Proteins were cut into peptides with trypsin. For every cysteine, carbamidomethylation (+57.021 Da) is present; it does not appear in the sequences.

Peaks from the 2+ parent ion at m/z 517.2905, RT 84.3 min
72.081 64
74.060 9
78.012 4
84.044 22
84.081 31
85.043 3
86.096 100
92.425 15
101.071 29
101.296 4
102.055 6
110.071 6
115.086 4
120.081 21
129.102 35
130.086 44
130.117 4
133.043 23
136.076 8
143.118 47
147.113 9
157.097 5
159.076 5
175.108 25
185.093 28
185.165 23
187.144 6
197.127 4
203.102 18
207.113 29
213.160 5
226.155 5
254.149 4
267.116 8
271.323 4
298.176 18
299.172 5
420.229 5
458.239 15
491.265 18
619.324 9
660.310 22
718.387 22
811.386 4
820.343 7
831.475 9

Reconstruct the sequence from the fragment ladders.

At charge 2+, a precursor m/z of 517.2905 gives a neutral mass of 1032.566 Da.

Reading the y ions from the C-terminus, with water plus a proton (19.018) as the start:
y1 147.113: +128.095 = K
y3 420.229: +273.116 = a gap (could be C(+57.02) + L/I, or S + W, in either order)
y4 491.265: +71.036 = A
y5 619.324: +128.059 = Q
y6 718.387: +99.063 = V
y7 831.475: +113.088 = L/I
The gap from the last y ion to the whole peptide (MH+) is 202.10, which corresponds to a gap consistent with T + T

So far the sequence reads [gap 202.10]LVQA[gap 273.116]K, with masses in place of the unread parts. L is written for L/I.

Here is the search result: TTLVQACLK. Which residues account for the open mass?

TT accounts for the 202.10 gap (calc. 202.095).
C(cam)L accounts for the 273.116 gap (calc. 273.115).
The peptide's calculated mass is 1032.564 Da.

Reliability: confident
Peak assignments:
* 72.08 = imm(V)
* 74.06 = a1
* 84.04 = imm(Q-NH3)
* 84.08 = imm(K-NH3)
* 86.10 = imm(L/I)
* 101.07 = imm(Q)
* 129.10 = y1-H2O
* 130.09 = y1-NH3
* 133.04 = imm(C(cam))
* 147.11 = y1
* 175.11 = a2
* 185.09 = b2-H2O
* 185.17 = int LV-CO
* 203.10 = b2
* 213.16 = int LV
* 298.18 = b3-H2O
* 299.17 = int VQA
* 420.23 = y3
* 491.27 = y4
* 619.32 = y5
* 718.39 = y6
* 831.48 = y7